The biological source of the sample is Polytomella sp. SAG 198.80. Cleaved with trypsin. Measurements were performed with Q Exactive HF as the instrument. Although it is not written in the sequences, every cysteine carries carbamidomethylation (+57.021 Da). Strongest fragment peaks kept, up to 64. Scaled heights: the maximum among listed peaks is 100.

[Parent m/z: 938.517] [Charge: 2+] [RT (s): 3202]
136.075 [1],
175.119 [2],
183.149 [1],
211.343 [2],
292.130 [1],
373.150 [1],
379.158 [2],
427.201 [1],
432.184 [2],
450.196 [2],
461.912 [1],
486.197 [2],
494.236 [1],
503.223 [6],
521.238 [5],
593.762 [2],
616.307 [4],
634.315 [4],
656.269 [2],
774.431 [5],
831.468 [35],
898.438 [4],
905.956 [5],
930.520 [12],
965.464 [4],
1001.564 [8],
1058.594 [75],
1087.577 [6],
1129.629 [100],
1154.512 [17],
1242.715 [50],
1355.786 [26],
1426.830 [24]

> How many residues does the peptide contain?
The peptide is 20 residues long.

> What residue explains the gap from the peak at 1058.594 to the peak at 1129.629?
Between the peaks lies a gap of 71.035, matching alanine (A), for which the residue mass is 71.037.

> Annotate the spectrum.
y13 (1129.629) | y12 (1058.594) | y14 (1242.715) | y9 (831.468) | y15 (1355.786) | y16 (1426.830) | y10 (930.520) | y11 (1001.564) | b5-H2O (503.223) | y8 (774.431) | b5 (521.238) | b6 (634.315) | b6-H2O (616.307) | b4 (450.196) | y1 (175.119) | b3 (379.158) | b4-H2O (432.184) | imm(Y) (136.075) | int(YQ) (292.130)

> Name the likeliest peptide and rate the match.
SYQAALIAGAVGGAASSLIR
P(correct): 0.99
Alternatives: none close

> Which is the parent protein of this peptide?
Mitochondrial carrier protein (PPAR00522_LOCUS13022, A0A7S0YI42, Polytomella parva), residues 234 to 253; the same sequence is also encoded elsewhere (other genes: 1).

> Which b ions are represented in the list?
b3, b4, b5 and b6.

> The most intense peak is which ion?
m/z 1129.629 is identified as y13, representing the last 13 residues (AGAVGGAASSLIR), charge 1+.

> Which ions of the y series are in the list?
y1, y8, y9, y10, y11, y12, y13, y14, y15 and y16.